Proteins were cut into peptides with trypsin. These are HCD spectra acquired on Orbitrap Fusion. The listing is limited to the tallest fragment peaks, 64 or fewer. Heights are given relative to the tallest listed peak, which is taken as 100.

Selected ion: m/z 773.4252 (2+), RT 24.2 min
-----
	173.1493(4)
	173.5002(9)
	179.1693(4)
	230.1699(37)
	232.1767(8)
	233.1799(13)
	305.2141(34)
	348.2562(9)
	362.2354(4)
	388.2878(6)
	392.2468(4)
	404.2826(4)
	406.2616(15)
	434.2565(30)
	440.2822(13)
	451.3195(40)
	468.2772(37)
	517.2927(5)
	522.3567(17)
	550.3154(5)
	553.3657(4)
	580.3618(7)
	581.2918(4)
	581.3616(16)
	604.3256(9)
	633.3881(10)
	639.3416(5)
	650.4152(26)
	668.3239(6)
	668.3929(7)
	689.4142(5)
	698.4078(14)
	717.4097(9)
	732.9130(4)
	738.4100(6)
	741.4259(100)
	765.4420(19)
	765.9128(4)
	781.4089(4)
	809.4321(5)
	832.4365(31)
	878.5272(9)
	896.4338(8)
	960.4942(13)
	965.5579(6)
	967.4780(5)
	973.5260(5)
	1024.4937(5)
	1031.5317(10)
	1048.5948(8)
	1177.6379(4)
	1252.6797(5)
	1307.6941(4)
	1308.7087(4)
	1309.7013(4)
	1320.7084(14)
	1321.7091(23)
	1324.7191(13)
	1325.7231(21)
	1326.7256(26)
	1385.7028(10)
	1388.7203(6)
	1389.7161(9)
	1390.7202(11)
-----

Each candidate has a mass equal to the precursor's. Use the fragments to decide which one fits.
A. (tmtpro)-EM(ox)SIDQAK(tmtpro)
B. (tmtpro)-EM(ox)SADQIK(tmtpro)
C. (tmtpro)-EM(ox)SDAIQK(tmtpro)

A - (tmtpro)-EM(ox)SIDQAK(tmtpro). Matched b and y ions stand at 12 for A, 6 for B and 7 for C.

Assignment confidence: 99%
Peak labels: 305.2141 = cleaved tag, 406.2616 = a1+, 434.2565 = b1+, 451.3195 = y1+, 517.2927 = b2-CH4SO+, 522.3567 = y2+, 581.2918 = b2+, 604.3256 = b3-CH4SO+, 633.3881 = y3-NH3+, 650.4152 = y3+, 668.3239 = b3+, 717.4097 = b4-CH4SO+, 741.4259 = parent-CH4SO++, 765.4420 = y4+, 781.4089 = b4+, 832.4365 = b5-CH4SO+, 878.5272 = y5+, 896.4338 = b5+, 960.4942 = b6-CH4SO+, 965.5579 = y6+, 1024.4937 = b6+, 1031.5317 = b7-CH4SO+, 1048.5948 = y7-CH4SO+
Probably co-isolated: (tmtpro)-GYNVNDEK(tmtpro), 2+, precursor 773.92. Ions: 580.3618 = y2+, 639.3416 = b3+, 738.4100 = b4+, 809.4321 = y4+, 967.4780 = b6+